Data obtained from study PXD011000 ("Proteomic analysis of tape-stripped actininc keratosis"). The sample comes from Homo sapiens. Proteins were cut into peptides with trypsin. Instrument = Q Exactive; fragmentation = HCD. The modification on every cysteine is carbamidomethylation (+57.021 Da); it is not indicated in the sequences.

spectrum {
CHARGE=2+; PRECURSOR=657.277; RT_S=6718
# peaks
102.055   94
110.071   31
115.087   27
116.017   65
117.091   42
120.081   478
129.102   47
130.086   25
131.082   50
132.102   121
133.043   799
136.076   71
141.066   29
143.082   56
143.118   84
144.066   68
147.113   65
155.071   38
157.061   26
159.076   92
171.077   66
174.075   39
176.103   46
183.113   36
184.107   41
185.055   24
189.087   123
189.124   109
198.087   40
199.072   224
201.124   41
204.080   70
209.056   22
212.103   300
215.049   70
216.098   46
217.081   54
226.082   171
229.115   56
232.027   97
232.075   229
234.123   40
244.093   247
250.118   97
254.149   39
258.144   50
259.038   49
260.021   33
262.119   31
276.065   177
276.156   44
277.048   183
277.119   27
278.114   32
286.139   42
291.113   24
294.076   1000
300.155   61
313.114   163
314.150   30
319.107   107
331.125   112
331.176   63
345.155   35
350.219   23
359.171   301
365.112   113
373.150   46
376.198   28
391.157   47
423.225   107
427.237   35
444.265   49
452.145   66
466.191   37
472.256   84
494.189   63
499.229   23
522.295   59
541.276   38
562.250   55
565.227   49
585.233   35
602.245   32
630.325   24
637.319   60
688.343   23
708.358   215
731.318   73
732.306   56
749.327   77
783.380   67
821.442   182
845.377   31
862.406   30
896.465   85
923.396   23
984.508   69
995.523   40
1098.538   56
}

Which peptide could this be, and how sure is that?
ENFPNFLSACD [secure, 99%]

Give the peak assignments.
294.08,y2
365.11,y3
452.15,y4
565.23,y5
923.40,y8
244.09,b2
391.16,b3
749.33,b6
862.41,b7
276.07,y2-H2O
226.08,b2-H2O
373.15,b3-H2O
585.23,b5-NH3
731.32,b6-H2O
732.31,b6-NH3
845.38,b7-NH3
102.06,a1
216.10,a2
319.11,int(SAC)
359.17,int(NFP)
472.26,int(PNFL)
630.33,int(PNFLSA)
120.08,immonium F
133.04,immonium C(cam)